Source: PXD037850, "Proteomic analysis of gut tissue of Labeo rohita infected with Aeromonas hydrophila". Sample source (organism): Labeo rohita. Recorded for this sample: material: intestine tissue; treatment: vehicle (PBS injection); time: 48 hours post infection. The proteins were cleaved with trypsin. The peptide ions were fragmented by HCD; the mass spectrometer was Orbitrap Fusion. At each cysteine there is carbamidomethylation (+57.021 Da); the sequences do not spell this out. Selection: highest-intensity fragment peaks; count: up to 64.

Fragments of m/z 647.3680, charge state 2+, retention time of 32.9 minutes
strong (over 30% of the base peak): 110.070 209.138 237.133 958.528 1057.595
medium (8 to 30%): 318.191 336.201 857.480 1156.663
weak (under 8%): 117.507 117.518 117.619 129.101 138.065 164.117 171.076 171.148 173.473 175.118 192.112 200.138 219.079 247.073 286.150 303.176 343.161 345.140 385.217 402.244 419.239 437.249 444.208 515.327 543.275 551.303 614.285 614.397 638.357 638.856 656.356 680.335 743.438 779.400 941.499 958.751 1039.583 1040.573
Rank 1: HVVTNEVIVQR
ID confidence: 99%
Also possible: none
Taxon: Labeo rohita
What each peak is:
175.118,y1 +R
303.176,y2 +Q
402.244,y3 +V
515.327,y4 +I
614.397,y5 +V
743.438,y6 +E
857.480,y7 +N
958.528,y8 +T
1057.595,y9 +V
1156.663,y10 +V
237.133,b2 +HV
336.201,b3 +V
437.249,b4 +T
680.335,b6 +NE
779.400,b7 +V
286.150,y2-NH3
385.217,y3-NH3
941.499,y8-NH3
1039.583,y9-H2O
1040.573,y9-NH3
318.191,b3-H2O
419.239,b4-H2O
209.138,a2
638.357,precursor-H2O^2
638.856,precursor-NH3^2
343.161,int(NEV)
345.140,int(TNE)
444.208,int(VTNE)
110.070,immonium H